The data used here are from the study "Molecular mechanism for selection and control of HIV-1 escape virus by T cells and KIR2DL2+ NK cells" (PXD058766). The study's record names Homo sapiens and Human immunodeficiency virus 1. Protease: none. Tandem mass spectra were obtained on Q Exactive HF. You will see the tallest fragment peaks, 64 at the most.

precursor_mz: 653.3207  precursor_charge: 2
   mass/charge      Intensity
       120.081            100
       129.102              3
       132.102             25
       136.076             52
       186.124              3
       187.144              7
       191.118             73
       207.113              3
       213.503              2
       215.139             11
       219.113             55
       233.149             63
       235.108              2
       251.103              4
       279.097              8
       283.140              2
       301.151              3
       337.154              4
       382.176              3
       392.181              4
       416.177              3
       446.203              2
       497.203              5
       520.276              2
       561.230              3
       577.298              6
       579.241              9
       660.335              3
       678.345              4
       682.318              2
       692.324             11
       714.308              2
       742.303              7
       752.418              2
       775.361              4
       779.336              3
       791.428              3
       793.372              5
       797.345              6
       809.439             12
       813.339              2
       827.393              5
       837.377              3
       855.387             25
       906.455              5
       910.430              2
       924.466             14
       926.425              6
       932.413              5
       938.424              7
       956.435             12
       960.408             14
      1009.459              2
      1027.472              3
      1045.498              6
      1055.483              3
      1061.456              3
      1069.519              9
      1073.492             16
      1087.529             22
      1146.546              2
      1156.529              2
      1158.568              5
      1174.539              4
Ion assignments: Imm-F = 120.08 | y1 = 132.10 | Imm-Y = 136.08 | int GK = 186.12 | a2 = 191.12 | int AY-CO = 207.11 | y2-H2O = 215.14 | b2 = 219.11 | y2 = 233.15 | int AY = 235.11 | int YD-CO = 251.10 | int YD = 279.10 | int DGK = 301.15 | b3 = 382.18 | int DYL = 392.18 | int DGKD = 416.18 | b4 = 497.20 | int KDYL = 520.28 | b6 = 682.32 | y6 = 752.42 | b7-H2O = 779.34 | y7-H2O = 791.43 | b7 = 797.35 | y7 = 809.44 | y8-H2O = 906.46 | y8 = 924.47 | a8 = 932.41 | b8 = 960.41 | a9 = 1045.50 | b9-H2O = 1055.48 | y9-H2O = 1069.52 | b9 = 1073.49 | y9 = 1087.53 | a10 = 1146.55 | b10-H2O = 1156.53 | y10 = 1158.57 | b10 = 1174.54
Possible sequences:
1) FAYDGKDYLTL	99%
Mods: none; Formula: C62H88N12O19; Monoisotopic mass: 1304.6289 Da; Bonds covered: 10 of 10; Protein: HLA class I histocompatibility antigen, alpha chain E (HLA-E, P13747); Location: 137-147; Protein's organism: Homo sapiens; Observed mass: 1304.627 Da